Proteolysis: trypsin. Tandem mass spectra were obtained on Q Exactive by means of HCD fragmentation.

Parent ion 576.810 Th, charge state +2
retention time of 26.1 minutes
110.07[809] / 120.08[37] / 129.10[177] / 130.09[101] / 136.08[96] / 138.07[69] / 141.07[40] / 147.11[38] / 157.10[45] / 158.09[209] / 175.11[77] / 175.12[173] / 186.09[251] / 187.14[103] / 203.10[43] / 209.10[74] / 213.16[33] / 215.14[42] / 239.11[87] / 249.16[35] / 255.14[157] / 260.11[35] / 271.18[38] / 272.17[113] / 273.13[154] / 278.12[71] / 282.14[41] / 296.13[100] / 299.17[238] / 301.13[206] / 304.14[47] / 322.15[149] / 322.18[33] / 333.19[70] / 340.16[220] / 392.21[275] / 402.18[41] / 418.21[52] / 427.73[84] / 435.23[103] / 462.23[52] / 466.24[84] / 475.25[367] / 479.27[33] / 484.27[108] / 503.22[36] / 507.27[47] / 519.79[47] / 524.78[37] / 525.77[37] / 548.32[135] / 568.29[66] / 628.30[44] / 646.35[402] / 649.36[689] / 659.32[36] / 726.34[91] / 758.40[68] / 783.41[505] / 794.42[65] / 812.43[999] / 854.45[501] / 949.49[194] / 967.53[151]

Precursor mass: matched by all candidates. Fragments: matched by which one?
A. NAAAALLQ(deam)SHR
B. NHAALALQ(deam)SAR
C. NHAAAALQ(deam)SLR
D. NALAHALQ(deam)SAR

Answer: D, NALAHALQ(deam)SAR. Tally of matched b and y ions: 5 for A, 6 for B, 2 for C and 14 for D.

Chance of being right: 0.99
Peak annotations: 110.07 [Imm-H] | 158.09 [a2] | 175.12 [y1] | 186.09 [b2] | 209.10 [int. AH] | 271.18 [a3] | 282.14 [b3-NH3] | 299.17 [b3] | 322.18 [int. LAH] | 333.19 [y3] | 392.21 [y7++] | 427.73 [y8++] | 462.23 [y4] | 479.27 [a5] | 484.27 [y9++] | 507.27 [b5] | 519.79 [y10++] | 568.29 [prec-NH3++] | 646.35 [y6] | 783.41 [y7] | 854.45 [y8] | 967.53 [y9]